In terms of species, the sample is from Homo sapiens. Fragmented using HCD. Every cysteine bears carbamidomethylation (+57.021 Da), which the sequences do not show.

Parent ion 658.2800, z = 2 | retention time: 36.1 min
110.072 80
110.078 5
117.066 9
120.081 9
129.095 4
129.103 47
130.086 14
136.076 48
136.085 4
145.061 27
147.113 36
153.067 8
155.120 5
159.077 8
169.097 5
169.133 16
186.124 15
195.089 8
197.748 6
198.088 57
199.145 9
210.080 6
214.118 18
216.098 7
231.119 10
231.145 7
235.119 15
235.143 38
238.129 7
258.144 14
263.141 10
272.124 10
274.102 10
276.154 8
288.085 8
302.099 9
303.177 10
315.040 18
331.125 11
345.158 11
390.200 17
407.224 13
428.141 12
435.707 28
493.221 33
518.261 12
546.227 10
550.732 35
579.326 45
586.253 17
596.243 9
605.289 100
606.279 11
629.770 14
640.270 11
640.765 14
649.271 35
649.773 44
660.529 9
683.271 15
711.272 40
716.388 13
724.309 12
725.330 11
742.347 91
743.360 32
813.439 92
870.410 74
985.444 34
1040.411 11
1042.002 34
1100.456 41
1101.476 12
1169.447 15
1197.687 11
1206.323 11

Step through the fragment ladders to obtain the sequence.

The precursor appears at m/z 658.2800 with charge 2+; its neutral mass is 1314.545 Da.

From the C-terminus, the y series, with water plus one proton (19.018) as its origin:
y1 147.113: +128.095 = K
y2 276.154: +129.041 = E
y3 390.200: +114.046 = N
y4 518.261: +128.061 = Q
y5 605.289: +87.028 = S
y6 742.347: +137.058 = H
y? 870.410: +128.063 = a gap consistent with Q, or A + G
y? 985.444: +115.034 = D
y? 1100.456: +115.012 = D
What is left from the last y ion to MH+: 215.10 = a gap consistent with N + T, or Q + S

b ions read from the N-terminal end; the starting point is a proton (1.007):
b2 145.061: +144.054 = a gap consistent with G + S
b3 216.098: +71.037 = A
b4 331.125: +115.027 = D
b? 711.272: +380.147 = a gap of unknown composition
b? 1040.411: +329.139 = a gap of unknown composition
b? 1169.447: +129.036 = E
Gap between the last b ion and the whole peptide (MH+, less water): 128.10 = K

These steps get as far as {144.054}ADD{128.063}HSQNEK, leaving the gaps open.

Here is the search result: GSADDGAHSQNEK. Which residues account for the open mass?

GS accounts for the 144.054 gap (calc. 144.053).
GA accounts for the 128.063 gap (calc. 128.059).
The peptide's calculated mass is 1314.544 Da.

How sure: high
Fragment ions:
- 110.072: imm H
- 117.066: a2
- 129.103: y1-H2O
- 130.086: y1-NH3
- 145.061: b2
- 147.113: y1
- 159.077: internal SA
- 198.088: b3-H2O
- 216.098: b3
- 258.144: y2-H2O
- 274.102: internal SAD
- 276.154: y2
- 288.085: internal DDG
- 302.099: internal ADD
- 331.125: b4
- 390.200: y3
- 428.141: b5-H2O
- 435.707: y8^2
- 493.221: y9^2
- 518.261: y4
- 550.732: y10^2
- 586.253: y11^2
- 605.289: y5
- 629.770: y12^2
- 649.271: prec-H2O^2
- 649.773: prec-NH3^2
- 683.271: a8
- 711.272: b8
- 725.330: y6-NH3
- 742.347: y6
- 870.410: y8
- 985.444: y9
- 1040.411: b11
- 1100.456: y10
- 1169.447: b12